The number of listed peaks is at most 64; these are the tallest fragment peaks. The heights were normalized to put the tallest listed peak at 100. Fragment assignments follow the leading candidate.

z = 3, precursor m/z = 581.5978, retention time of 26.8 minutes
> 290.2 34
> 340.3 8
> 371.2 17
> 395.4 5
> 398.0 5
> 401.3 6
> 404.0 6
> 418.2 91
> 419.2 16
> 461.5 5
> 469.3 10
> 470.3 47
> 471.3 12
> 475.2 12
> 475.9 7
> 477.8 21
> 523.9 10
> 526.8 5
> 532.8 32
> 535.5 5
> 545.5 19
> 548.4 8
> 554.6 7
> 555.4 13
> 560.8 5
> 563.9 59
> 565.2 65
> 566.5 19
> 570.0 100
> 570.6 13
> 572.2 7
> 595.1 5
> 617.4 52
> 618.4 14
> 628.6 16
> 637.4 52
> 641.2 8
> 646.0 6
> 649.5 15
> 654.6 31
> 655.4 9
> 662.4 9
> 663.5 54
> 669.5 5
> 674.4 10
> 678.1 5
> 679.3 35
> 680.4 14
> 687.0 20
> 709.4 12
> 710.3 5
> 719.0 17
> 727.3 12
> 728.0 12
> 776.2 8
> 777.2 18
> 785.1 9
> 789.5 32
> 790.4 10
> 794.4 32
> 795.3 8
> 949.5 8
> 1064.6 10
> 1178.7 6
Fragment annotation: {"y2": 290.2, "y5++": 340.3, "b3": 371.2, "b7++": 395.4, "y3-NH3": 401.3, "y3": 418.2, "y3 isotope": 419.2, "b4": 470.3, "b4 isotope": 471.3, "b8++": 475.2, "y7++": 477.8, "b9-H2O++": 523.9, "b9++": 532.8, "y8++": 535.5, "y9++": 563.9, "y4": 565.2, "b5": 617.4, "b5 isotope": 618.4, "y10++": 637.4, "b11++": 663.5, "b6": 674.4, "y5": 679.3, "y5 isotope": 680.4, "y11++": 687.0, "b12++": 727.3, "b13++": 785.1, "b7": 789.5, "b7 isotope": 790.4, "y6": 794.4, "y6 isotope": 795.3, "b8": 949.5, "b9": 1064.6, "b10": 1178.7}
Suggested sequence: KLEVFGDC[Carbamidomethyl]DNFQDR
Probability: 99%
PTMs: carbamidomethylation on C8
Chemical formula: C74H111N21O26S
Theoretical neutral mass: 1741.7730 Da
Explained intensity: 66%
Bond coverage: 11 of 13
From protein: Gamma-crystallin N (Crygn, D3ZEG1)
Protein positions: 20-33
Order not fixed by the main ion series: K1-E3

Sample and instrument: Organism of origin: Rattus norvegicus. Enzyme used for proteolysis: trypsin. Data were collected on LTQ Orbitrap Velos. Fragment m/z values are accurate only to about 0.5.